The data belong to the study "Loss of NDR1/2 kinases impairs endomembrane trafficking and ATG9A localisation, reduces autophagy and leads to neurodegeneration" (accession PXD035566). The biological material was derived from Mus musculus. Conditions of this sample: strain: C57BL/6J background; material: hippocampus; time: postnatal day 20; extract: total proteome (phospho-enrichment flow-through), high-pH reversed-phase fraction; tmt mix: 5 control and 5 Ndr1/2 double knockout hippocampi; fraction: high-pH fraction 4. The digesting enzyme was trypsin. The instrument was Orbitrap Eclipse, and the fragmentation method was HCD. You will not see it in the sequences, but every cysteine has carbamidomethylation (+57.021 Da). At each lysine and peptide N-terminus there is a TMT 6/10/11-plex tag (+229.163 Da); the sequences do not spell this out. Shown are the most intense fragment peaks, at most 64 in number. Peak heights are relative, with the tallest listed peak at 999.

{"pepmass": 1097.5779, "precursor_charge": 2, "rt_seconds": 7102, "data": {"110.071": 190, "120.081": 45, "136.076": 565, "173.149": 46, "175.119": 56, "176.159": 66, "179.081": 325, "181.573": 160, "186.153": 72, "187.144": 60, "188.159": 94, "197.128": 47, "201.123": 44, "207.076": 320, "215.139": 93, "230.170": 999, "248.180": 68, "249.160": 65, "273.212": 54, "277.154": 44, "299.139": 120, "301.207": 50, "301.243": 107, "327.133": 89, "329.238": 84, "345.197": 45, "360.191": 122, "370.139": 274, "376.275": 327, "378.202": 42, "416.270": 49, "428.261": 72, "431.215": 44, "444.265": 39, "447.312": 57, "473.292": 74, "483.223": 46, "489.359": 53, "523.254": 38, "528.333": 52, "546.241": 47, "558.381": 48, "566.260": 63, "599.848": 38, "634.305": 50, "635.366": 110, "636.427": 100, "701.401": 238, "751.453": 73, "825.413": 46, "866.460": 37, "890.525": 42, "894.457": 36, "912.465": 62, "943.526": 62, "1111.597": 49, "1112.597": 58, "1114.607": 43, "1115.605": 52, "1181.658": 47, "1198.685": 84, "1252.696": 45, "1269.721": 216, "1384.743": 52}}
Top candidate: VSGIDLEPTIDMSCAK 0.99
PTMs: only the fixed ones
Mass error: -0.7 ppm
Bonds covered: 8 of 15
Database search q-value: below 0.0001
Protein's organism: Mus musculus
Neutral mass: 2193.141 Da
Stretches of unproven order: I4-D5, L6-E7, P8-D11, M12-C14
Explained peaks: intact tag (230.170), a1 (301.243), b1 (329.238), y1 (376.275), b2 (416.270), y2 (447.312), b3 (473.292), b5 (701.401), y5 (825.413), b7 (943.526)